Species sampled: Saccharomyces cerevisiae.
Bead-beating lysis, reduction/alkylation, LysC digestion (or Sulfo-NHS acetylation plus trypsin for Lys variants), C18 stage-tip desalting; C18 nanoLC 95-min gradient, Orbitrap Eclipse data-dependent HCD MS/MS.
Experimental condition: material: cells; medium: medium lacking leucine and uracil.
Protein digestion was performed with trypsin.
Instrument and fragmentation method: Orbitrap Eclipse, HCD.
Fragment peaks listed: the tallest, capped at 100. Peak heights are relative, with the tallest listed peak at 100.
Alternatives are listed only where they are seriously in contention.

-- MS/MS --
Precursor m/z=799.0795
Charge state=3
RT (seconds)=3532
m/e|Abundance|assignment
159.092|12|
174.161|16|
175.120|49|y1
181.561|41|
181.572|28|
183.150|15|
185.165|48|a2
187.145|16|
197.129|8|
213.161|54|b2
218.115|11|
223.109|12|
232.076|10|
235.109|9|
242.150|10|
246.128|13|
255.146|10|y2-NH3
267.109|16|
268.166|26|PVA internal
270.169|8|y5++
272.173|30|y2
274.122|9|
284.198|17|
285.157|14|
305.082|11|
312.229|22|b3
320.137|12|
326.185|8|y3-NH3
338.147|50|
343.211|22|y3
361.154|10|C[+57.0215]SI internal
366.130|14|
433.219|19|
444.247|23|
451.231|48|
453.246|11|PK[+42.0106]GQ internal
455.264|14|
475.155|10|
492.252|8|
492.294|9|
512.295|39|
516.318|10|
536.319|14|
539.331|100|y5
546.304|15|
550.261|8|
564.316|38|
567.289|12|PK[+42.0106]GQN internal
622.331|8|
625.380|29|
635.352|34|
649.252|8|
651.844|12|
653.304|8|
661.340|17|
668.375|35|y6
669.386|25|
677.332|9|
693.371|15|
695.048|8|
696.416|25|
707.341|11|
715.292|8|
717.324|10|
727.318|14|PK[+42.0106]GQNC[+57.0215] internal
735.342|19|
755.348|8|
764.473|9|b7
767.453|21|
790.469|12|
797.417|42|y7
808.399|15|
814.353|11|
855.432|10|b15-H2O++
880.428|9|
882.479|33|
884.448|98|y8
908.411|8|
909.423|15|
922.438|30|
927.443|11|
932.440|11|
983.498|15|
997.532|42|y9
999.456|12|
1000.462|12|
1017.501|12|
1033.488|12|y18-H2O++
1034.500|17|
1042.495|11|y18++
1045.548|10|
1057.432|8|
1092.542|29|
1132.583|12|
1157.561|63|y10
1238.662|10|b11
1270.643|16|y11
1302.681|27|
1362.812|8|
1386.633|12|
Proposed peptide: VIVPK[+42.0106]GQNC[+57.0215]SIC[+57.0215]LSEEPVAPR [very strong, 99%]
Modifications: acetylation on K5, carbamidomethylation on C9 and carbamidomethylation on C12
Elemental formula: C102H171N29O33S2
Matched intensity: 39%
Bonds covered: 13 of 20
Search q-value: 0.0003
Protein's organism: Saccharomyces cerevisiae
Observed mass: 2394.217 Da